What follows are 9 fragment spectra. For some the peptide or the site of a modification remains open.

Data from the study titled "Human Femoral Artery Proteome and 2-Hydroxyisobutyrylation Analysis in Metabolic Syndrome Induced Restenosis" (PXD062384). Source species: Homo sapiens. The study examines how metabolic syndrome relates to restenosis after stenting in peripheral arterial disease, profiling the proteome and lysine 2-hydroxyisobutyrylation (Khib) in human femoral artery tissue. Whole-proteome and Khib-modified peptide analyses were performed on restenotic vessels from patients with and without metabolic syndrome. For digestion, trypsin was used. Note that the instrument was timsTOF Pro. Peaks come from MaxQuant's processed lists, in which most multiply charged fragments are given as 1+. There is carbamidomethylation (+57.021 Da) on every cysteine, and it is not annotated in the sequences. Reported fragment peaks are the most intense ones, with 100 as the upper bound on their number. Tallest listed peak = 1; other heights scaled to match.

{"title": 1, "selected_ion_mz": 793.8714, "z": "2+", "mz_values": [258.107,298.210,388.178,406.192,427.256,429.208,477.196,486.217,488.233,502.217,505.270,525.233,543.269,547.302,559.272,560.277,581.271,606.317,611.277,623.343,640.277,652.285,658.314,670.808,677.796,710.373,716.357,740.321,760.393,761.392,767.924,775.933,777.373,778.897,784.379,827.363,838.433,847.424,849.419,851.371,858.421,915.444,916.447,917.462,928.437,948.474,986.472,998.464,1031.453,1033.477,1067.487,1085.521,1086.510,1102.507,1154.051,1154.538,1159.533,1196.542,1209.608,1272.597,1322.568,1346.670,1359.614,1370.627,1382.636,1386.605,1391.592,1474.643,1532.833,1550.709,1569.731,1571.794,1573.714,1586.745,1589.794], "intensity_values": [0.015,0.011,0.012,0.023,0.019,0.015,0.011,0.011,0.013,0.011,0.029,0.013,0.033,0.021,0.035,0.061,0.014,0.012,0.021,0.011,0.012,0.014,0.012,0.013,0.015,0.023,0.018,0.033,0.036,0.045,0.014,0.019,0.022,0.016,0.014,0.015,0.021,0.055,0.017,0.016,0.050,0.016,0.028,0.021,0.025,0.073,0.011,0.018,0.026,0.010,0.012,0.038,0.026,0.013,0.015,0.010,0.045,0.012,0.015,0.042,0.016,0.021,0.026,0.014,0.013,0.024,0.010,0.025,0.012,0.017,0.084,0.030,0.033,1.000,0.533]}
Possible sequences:
#1 LSDGEHTSPGHFFR [0.90]
Peaks accounted for: 606.317 = y4 | 760.393 = y6 | 847.424 = y7 | 948.474 = y8 | 1085.521 = y9 | 543.269 = y9^2+ | 1386.605 = y12 | 502.217 = b5 | 740.321 = b7 | 827.363 = b8 | 1586.745 = p

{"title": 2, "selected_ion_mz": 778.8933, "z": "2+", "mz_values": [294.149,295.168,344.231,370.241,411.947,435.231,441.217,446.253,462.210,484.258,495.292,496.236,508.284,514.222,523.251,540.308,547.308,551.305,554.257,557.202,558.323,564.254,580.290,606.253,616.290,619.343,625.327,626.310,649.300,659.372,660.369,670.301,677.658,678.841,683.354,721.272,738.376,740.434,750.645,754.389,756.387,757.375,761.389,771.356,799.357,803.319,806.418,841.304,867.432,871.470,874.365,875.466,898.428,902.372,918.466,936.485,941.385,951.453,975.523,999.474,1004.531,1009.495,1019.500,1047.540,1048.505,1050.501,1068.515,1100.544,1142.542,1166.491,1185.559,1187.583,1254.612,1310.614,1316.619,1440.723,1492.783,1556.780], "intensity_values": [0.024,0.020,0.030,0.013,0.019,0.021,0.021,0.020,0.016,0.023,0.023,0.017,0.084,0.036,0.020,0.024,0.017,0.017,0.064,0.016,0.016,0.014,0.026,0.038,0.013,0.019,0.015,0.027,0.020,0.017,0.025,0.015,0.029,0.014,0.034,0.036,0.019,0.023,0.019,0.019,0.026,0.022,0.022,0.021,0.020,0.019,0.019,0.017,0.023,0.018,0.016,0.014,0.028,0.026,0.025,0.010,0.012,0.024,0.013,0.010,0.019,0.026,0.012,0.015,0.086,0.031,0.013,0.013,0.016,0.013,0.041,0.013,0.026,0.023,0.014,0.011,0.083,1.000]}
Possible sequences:
#1 KLQSTTVMNPYM(+15.99)K [0.85]
#2 other [0.15]
Peaks accounted for: 294.149 = y2 | 554.257 = y4 | 799.357 = y6 | 898.428 = y7 | 999.474 = y8 | 370.241 = b3 | 558.323 = b5 | 659.372 = b6 | 649.300 = y11-H2O^2+ | 540.308 = b5-H2O | 740.434 = b7-H2O | 871.470 = b8-H2O | 1556.780 = p

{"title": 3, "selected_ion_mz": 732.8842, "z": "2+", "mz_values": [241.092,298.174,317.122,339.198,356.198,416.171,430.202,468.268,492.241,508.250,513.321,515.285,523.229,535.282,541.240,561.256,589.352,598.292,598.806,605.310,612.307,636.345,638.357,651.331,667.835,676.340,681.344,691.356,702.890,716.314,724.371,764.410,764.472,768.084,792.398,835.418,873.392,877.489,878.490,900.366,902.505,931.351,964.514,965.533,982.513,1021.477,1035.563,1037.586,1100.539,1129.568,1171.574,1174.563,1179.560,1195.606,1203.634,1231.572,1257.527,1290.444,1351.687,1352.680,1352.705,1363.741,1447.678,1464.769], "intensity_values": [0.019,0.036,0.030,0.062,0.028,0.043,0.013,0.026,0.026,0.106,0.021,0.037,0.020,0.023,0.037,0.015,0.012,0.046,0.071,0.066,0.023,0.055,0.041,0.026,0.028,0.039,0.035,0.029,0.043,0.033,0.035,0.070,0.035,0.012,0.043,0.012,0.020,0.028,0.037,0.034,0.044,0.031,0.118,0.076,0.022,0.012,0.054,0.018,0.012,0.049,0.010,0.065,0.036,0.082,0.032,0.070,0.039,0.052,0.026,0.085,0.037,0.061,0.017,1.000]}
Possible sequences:
#1 LRCASIQKFGER [0.90]
Peaks accounted for: 508.250 = y4 | 636.345 = y5 | 764.410 = y6 | 877.489 = y7 | 964.514 = y8 | 1035.563 = y9 | 1195.606 = y10 | 598.292 = y10^2+ | 1351.687 = y11 | 676.340 = y11^2+ | 667.835 = y11-NH3^2+ | 724.371 = p-NH3^2+ | 1464.769 = p

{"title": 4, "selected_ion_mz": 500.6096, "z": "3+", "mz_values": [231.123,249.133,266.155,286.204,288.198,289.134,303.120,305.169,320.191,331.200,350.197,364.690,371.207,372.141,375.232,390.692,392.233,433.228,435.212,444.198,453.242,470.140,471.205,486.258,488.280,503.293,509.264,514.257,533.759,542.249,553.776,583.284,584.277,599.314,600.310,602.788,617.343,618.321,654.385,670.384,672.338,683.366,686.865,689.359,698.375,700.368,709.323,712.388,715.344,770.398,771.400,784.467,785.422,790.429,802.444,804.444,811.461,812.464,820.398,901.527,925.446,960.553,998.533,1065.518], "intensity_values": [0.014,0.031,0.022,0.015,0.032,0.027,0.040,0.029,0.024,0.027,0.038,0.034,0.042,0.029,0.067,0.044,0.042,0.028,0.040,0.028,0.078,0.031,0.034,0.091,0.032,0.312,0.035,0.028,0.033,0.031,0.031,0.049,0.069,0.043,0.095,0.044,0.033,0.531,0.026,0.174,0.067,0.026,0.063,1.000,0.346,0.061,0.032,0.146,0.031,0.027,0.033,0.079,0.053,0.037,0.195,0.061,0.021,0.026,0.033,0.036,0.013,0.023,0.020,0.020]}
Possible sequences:
#1 KHWFVLADQSLR [0.99]
Peaks accounted for: 288.198 = y2 | 375.232 = y3 | 503.293 = y4 | 618.321 = y5 | 689.359 = y6 | 802.444 = y7 | 901.527 = y8 | 350.197 = y9^3+ | 599.314 = b4 | 698.375 = b5 | 811.461 = b6 | 486.258 = y4-NH3 | 600.310 = y5-H2O | 672.338 = y6-NH3 | 785.422 = y7-NH3 | 249.133 = b2-NH3 | 435.212 = b3-NH3 | 670.384 = a5

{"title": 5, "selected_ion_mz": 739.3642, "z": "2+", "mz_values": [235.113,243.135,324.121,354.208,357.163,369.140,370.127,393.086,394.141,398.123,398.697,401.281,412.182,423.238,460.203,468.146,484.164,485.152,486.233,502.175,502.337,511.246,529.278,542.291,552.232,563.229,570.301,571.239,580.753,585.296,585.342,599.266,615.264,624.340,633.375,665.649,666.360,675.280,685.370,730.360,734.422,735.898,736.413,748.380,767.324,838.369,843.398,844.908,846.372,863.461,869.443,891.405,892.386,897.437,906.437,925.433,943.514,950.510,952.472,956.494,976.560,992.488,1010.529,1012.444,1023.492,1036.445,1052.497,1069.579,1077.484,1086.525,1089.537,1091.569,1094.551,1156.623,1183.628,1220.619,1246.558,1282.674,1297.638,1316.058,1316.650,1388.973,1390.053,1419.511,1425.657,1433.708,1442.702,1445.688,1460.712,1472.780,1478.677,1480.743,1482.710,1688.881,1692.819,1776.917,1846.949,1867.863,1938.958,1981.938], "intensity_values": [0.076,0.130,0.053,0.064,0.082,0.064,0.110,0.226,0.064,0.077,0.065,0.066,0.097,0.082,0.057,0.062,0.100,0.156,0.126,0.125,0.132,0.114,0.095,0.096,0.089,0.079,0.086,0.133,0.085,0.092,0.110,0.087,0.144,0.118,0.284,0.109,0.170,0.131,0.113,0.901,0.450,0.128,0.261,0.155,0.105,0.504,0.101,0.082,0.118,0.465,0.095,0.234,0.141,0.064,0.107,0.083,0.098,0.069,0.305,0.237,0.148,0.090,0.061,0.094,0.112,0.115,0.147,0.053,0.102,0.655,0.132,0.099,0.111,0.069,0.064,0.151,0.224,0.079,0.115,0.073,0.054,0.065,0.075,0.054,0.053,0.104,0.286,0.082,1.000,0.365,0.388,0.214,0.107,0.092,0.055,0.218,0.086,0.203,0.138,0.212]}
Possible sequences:
#1 QEEDLETMTILR [0.99]
Peaks accounted for: 401.281 = y3 | 502.337 = y4 | 633.375 = y5 | 734.422 = y6 | 863.461 = y7 | 976.560 = y8 | 1091.569 = y9 | 1220.619 = y10 | 502.175 = b4 | 615.264 = b5 | 423.238 = y7-H2O^2+ | 369.140 = b3-H2O | 370.127 = b3-NH3 | 484.164 = b4-H2O | 485.152 = b4-NH3 | 730.360 = p-H2O^2+

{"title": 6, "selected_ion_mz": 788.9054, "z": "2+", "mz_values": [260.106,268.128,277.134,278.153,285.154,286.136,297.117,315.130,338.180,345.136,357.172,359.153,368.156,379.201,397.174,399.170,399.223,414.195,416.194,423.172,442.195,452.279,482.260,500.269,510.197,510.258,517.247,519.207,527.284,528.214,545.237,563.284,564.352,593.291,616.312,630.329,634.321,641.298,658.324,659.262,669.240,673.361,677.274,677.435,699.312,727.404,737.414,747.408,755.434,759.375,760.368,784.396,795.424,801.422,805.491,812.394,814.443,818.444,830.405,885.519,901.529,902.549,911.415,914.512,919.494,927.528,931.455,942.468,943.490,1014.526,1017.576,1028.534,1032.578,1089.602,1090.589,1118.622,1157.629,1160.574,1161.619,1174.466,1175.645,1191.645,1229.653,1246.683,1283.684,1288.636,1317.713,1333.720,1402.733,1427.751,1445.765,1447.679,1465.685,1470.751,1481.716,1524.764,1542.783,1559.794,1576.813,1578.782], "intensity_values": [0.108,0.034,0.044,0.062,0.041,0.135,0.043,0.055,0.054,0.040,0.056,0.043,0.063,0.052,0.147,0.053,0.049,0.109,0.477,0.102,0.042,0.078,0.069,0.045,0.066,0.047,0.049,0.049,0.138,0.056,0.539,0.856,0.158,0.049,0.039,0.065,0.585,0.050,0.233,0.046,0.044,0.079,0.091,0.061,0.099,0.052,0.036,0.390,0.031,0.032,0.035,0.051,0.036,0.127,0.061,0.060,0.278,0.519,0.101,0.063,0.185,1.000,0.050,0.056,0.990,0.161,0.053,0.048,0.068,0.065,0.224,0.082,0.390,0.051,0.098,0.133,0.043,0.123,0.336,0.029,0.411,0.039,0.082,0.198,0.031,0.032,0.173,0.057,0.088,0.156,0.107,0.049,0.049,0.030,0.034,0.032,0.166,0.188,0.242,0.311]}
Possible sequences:
#1 RIEISCALATEASR [0.60]
#2 other [0.40]
Peaks accounted for: 563.284 = y5 | 634.321 = y6 | 747.408 = y7 | 818.444 = y8 | 759.375 = b6 | 830.405 = b7 | 943.490 = b8 | 1014.526 = b9 | 616.312 = y6-H2O | 801.422 = y8-NH3 | 1160.574 = y11-H2O | 812.394 = b7-H2O | 1576.813 = p | 416.194 = CALA internal

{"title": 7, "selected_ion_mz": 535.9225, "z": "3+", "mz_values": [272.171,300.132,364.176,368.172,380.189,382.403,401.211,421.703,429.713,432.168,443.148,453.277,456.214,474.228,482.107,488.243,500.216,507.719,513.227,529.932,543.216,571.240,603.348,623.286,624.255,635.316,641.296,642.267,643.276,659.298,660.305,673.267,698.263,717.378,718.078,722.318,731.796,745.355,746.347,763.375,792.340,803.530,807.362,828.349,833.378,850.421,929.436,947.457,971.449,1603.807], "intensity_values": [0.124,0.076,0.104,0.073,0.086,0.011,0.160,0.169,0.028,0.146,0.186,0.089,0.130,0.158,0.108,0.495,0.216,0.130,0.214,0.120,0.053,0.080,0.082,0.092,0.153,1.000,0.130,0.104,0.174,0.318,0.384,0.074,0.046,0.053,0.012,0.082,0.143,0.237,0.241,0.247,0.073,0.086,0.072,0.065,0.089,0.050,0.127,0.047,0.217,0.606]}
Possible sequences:
#1 KATDNEPSQFSEPR [0.99]
Peaks accounted for: 272.171 = y2 | 401.211 = y3 | 488.243 = y4 | 635.316 = y5 | 763.375 = y6 | 850.421 = y7 | 947.457 = y8 | 474.228 = y8^2+ | 659.298 = b6 | 971.449 = b9 | 745.355 = y6-H2O | 746.347 = y6-NH3 | 833.378 = y7-NH3 | 929.436 = y8-H2O | 513.227 = b5-NH3 | 641.296 = b6-H2O | 642.267 = b6-NH3

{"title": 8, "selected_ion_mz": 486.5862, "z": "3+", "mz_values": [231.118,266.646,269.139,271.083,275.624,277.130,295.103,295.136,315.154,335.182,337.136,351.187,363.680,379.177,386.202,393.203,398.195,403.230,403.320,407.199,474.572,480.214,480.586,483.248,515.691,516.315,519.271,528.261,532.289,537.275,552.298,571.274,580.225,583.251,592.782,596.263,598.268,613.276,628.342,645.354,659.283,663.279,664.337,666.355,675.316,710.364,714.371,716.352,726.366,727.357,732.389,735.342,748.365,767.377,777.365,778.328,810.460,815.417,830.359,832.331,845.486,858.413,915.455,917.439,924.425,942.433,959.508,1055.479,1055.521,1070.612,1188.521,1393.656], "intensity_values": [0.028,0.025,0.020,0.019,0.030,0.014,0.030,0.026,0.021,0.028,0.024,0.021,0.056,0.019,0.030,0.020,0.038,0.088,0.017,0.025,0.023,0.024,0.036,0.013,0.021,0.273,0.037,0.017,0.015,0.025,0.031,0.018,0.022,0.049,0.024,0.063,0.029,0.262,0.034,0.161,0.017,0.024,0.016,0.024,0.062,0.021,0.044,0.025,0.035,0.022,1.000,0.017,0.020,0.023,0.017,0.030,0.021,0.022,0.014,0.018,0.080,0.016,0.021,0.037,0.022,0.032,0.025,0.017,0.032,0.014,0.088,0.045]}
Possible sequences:
#1 DGFSRIHEIQQK [0.90]
Peaks accounted for: 403.230 = y3 | 516.315 = y4 | 645.354 = y5 | 407.199 = b7^2+ | 942.433 = b8 | 1055.521 = b9 | 528.261 = b9^2+ | 386.202 = y3-NH3 | 628.342 = y5-NH3 | 398.195 = b7-H2O^2+ | 924.425 = b8-H2O | 519.271 = b9-H2O^2+ | 480.586 = p-H2O^3+

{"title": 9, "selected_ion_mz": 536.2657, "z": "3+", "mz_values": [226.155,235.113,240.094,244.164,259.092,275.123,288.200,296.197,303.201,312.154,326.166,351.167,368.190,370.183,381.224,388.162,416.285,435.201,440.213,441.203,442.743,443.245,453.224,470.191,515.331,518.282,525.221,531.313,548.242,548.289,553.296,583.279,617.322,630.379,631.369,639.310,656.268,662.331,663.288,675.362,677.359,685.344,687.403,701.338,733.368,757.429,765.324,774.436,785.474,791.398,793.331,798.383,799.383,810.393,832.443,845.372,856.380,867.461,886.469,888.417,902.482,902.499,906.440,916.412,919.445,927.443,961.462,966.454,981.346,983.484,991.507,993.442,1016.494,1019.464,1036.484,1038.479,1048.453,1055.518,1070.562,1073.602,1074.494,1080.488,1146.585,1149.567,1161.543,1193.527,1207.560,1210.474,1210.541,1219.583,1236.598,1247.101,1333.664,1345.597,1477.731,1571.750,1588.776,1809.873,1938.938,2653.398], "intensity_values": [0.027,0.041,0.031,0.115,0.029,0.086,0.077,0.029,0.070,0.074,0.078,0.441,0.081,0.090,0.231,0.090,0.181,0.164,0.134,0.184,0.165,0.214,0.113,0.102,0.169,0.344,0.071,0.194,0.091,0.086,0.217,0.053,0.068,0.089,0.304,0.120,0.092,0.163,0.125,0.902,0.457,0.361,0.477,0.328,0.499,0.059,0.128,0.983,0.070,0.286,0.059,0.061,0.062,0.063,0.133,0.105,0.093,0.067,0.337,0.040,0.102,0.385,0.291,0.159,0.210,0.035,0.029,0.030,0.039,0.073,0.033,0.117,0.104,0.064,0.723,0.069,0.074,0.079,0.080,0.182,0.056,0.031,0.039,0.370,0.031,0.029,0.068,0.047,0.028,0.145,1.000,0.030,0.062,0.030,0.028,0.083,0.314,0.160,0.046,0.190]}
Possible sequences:
#1 QEISIMNCLHHPK [0.99]
Peaks accounted for: 244.164 = y2 | 381.224 = y3 | 518.282 = y4 | 631.369 = y5 | 791.398 = y6 | 453.224 = y7^2+ | 1036.484 = y8 | 1149.567 = y9 | 1236.598 = y10 | 226.155 = y2-H2O | 888.417 = y7-NH3 | 1019.464 = y8-NH3 | 440.213 = b4-H2O | 441.203 = b4-NH3 | 553.296 = b5-H2O | 798.383 = b7-H2O | 525.221 = NCLH internal | 548.242 = CLHH internal | 799.383 = b7-H2O isotope